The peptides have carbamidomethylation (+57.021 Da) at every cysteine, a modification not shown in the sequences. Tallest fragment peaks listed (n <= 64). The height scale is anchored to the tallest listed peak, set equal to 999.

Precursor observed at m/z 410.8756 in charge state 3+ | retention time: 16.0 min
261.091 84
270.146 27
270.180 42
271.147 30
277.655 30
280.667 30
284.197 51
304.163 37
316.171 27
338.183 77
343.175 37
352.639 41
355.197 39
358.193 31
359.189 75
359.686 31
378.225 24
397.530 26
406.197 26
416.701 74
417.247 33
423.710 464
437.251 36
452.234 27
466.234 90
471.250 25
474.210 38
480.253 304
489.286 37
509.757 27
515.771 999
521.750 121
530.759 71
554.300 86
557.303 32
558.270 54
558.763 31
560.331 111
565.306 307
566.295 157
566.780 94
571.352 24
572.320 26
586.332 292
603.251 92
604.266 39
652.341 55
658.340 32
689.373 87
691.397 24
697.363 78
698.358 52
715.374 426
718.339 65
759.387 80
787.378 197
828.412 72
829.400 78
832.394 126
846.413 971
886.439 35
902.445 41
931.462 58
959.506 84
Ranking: {"VAEVDYHLER": 0.90}
PTMs: none
Calculated monoisotopic mass: 1229.6041 Da
Precursor error: +0.7 ppm
Intensity explained: 11%
Bonds covered: 7 of 9
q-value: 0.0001
Protein: Conserved domain protein (MXAN_5819, Q1D067)
Species: Myxococcus xanthus
Residues whose order the peaks leave open: V1-A2, E9-R10
Identified fragments:
261.091 84 n/a
270.146 27 n/a
270.180 42 n/a
271.147 30 n/a
277.655 30 y4 2+
280.667 30 n/a
284.197 51 n/a
304.163 37 y2
316.171 27 n/a
338.183 77 n/a
343.175 37 n/a
352.639 41 n/a
355.197 39 n/a
358.193 31 n/a
359.189 75 y5 2+
359.686 31 n/a
378.225 24 n/a
397.530 26 n/a
406.197 26 n/a
416.701 74 y6 2+
417.247 33 y3
423.710 464 n/a
437.251 36 n/a
452.234 27 n/a
466.234 90 y7 2+
471.250 25 n/a
474.210 38 n/a
480.253 304 n/a
489.286 37 n/a
509.757 27 n/a
515.771 999 n/a
521.750 121 y8-H2O 2+
530.759 71 y8 2+
554.300 86 y4
557.303 32 n/a
558.270 54 n/a
558.763 31 n/a
560.331 111 n/a
565.306 307 n/a
566.295 157 n/a
566.780 94 n/a
571.352 24 n/a
572.320 26 n/a
586.332 292 n/a
603.251 92 n/a
604.266 39 n/a
652.341 55 n/a
658.340 32 n/a
689.373 87 n/a
691.397 24 n/a
697.363 78 n/a
698.358 52 n/a
715.374 426 n/a
718.339 65 n/a
759.387 80 n/a
787.378 197 n/a
828.412 72 n/a
829.400 78 n/a
832.394 126 y6
846.413 971 n/a
886.439 35 n/a
902.445 41 n/a
931.462 58 y7
959.506 84 n/a

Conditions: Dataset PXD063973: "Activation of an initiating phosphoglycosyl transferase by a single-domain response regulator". Species: Myxococcus xanthus DK 1622. Experimental condition: strain: DK1622 background; material: cells. Protease: trypsin. Mass spectrometer: Orbitrap Exploris 480. Fragmentation method: HCD.